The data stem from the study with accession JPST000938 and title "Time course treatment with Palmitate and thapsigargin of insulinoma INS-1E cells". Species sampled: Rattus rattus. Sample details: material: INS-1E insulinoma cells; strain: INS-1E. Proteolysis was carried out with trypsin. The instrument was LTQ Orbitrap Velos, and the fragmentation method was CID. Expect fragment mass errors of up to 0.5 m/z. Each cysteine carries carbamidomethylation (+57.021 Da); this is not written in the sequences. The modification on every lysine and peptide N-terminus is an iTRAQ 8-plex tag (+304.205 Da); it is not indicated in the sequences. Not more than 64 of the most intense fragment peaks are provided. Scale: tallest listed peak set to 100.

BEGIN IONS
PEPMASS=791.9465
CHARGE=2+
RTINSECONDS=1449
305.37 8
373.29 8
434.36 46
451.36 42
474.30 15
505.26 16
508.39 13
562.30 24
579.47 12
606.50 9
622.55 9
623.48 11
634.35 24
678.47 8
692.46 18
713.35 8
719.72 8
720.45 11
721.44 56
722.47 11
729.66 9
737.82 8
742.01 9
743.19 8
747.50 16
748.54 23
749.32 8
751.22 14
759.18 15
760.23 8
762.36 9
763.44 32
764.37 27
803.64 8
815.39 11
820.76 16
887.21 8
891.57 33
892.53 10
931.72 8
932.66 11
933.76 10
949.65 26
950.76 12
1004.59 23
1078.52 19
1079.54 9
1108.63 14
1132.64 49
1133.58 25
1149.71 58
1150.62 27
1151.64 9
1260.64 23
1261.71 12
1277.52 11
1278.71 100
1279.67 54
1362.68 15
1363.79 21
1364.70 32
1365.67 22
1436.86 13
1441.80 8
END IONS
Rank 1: EAEEQLQK
Posterior probability: 99%
Next best: none close
Formula: C54[13C]14H115N17[15N]2O23
Error: -2.5 ppm
Explained intensity: 40%
Cleavages seen: 7 of 7
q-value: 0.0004
Measured neutral mass: 1581.878 Da
Order not fixed by the main ion series: none
Peaks accounted for:
b1: 434.36
y1: 451.36
b2: 505.26
y2: 579.47
a3: 606.50
b3: 634.35
y3: 692.46
b4: 763.44
b5: 891.57
b5 iso1: 892.53
y5-H2O: 931.72
y5: 949.65
y5 iso1: 950.76
b6: 1004.59
y6: 1078.52
y6 iso1: 1079.54
b7: 1132.64
b7 iso1: 1133.58
y7: 1149.71
y7 iso1: 1150.62